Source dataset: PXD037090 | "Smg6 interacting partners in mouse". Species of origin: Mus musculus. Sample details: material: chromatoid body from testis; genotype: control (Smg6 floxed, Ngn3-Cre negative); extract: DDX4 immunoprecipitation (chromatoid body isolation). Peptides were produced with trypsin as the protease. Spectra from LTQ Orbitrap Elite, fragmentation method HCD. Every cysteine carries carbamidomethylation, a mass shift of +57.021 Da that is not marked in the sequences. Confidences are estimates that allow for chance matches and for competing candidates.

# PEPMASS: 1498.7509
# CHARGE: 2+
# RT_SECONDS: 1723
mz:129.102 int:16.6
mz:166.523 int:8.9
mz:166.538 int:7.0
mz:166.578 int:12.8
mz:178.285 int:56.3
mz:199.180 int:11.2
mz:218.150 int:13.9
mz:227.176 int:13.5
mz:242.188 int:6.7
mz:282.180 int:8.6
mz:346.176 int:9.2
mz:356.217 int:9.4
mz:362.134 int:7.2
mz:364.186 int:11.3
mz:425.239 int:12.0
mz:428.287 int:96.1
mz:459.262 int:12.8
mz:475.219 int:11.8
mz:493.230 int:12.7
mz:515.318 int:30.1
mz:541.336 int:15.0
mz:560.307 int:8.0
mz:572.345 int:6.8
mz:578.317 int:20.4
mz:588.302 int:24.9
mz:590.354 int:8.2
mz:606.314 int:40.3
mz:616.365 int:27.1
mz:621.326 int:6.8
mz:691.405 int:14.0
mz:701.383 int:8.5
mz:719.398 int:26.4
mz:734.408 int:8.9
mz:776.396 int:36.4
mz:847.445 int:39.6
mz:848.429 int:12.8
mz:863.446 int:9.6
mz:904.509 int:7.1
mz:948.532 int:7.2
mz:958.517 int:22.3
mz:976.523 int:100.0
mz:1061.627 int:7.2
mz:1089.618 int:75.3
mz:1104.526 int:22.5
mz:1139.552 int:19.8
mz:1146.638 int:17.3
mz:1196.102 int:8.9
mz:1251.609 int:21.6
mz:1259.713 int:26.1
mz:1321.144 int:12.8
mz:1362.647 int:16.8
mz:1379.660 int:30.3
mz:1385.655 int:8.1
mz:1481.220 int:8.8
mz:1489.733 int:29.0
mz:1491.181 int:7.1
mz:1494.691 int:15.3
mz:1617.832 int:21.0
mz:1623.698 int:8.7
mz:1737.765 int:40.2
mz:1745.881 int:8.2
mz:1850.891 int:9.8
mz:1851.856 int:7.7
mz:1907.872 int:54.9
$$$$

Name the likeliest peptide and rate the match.
LLESYLKEIGINEDQFQEACTSPLAK (prob. 99%)

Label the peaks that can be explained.
129.102 is y1-H2O; 199.180 is a2; 218.150 is y2; 227.176 is b2; 242.188 is int LK; 282.180 is int PLA; 346.176 is int SYL-H2O; 356.217 is b3; 364.186 is int SYL; 425.239 is b4-H2O; 428.287 is y4; 493.230 is int LESY; 515.318 is y5; 578.317 is a5; 588.302 is b5-H2O; 606.314 is b5; 616.365 is y6; 691.405 is a6; 701.383 is b6-H2O; 719.398 is b6; 776.396 is y7; 847.445 is y8; 948.532 is a8; 958.517 is b8-H2O; 976.523 is b8; 1061.627 is a9; 1089.618 is b9; 1104.526 is y10; 1139.552 is y20^2; 1146.638 is b10; 1196.102 is y21^2; 1251.609 is y11; 1259.713 is b11; 1321.144 is y23^2; 1362.647 is y12-NH3; 1379.660 is y12; 1385.655 is y24^2; 1489.733 is precursor-H2O^2; 1494.691 is y13; 1617.832 is b14; 1737.765 is y15; 1745.881 is b15; 1907.872 is y17

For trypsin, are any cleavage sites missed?
Uncut after K7; total 1.

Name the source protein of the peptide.
Cilia- and flagella-associated protein 36 (Cfap36, Q8C6E0), residues 64 to 89.

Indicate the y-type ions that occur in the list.
y2, y4, y5, y6, y7, y8, y10, y11, y12, y13, y15, y17, y20, y21, y23 and y24.

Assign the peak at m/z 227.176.
What appears at m/z 227.176 is b2, namely the first 2 residues (LL), charge 1+.